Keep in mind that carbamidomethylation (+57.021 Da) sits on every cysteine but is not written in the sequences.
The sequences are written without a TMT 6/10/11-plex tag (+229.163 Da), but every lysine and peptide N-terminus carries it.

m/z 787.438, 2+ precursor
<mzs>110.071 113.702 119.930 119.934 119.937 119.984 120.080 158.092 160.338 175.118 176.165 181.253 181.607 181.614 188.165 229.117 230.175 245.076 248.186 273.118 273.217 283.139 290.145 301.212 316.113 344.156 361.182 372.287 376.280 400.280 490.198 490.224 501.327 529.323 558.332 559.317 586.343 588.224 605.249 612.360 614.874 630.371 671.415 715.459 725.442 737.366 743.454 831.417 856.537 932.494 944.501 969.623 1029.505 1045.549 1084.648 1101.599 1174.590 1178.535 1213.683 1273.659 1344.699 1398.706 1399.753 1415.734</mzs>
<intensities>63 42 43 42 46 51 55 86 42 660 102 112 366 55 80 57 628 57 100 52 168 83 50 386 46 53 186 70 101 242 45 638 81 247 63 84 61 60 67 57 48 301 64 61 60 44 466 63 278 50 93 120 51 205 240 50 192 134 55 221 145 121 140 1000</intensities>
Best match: AVETLILDEADR (prob. 0.99)
Modifications: only the fixed ones; Molecular formula: C65[13C]4H117N16[15N]O24; Calculated monoisotopic mass: 1572.8562 Da; Explained intensity: 52%; Bond coverage: 11 of 11; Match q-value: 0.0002; Species: Escherichia coli; Stretches of unproven order: none
Fragment matches: y1 +R 175.118, y2 +D 290.145, y3 +A 361.182, y4 +E 490.224, y5 +D 605.249, y7 +IL 831.417, y8 +L 944.501, y9 +T 1045.549, y10 +E 1174.590, y11 +V 1273.659, b2 +AV 400.280, b3 +E 529.323, b4 +T 630.371, b5 +L 743.454, b6 +I 856.537, b7 +L 969.623, b8 +D 1084.648, b9 +E 1213.683, b11 +AD 1399.753, y1-NH3 158.092, y2-NH3 273.118, y3-NH3 344.156, y5-NH3 588.224, b4-H2O 612.360, b5-H2O 725.442, a3 501.327, internal-VE 229.117, internal-DE 245.076, internal-DEA 316.113

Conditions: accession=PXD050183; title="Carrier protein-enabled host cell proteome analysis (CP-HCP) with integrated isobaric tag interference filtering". The sample was prepared from Escherichia coli. Conditions of this sample: strain: DH5-alpha; material: cell lysate digest; medium: LB broth. Proteolysis: trypsin. The fragmentation method was HCD, and the measurements were made on Orbitrap Fusion.